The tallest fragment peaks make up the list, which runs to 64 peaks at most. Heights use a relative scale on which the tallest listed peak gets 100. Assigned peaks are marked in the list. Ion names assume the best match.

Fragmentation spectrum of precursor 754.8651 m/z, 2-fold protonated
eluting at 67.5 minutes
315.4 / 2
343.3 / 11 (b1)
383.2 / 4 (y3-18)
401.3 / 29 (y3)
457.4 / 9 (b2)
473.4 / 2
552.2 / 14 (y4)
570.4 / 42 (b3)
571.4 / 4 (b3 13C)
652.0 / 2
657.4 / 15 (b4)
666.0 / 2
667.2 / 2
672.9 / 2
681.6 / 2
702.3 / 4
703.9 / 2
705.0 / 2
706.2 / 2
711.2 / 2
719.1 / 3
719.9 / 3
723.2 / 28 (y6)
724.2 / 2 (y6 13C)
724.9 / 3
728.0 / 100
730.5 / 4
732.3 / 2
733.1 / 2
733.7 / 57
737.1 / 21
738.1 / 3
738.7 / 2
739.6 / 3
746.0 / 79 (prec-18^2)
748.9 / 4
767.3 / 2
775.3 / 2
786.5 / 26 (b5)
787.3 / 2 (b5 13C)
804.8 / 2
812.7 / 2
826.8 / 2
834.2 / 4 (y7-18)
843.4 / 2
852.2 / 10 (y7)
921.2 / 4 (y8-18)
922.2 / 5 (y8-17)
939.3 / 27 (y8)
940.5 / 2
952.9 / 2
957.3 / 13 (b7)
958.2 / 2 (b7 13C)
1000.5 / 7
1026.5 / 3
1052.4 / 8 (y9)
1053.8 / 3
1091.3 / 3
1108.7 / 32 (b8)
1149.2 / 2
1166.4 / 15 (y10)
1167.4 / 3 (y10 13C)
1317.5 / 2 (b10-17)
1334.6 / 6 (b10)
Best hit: (+229.16)-INISEGNC(+47.98)PER (90%)
Calculated mass: 1507.7140 Da
Intensity explained: 60%
Cleavages seen: 8 of 10
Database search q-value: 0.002
Order taken from the database: G6-N7, P9-E10

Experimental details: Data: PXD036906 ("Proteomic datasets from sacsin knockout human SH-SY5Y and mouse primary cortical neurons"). The sample analysed here came from Mus musculus. The enzyme used for digestion was trypsin. These are CID spectra. Low-resolution MS/MS; allow 0.5 m/z on fragment masses.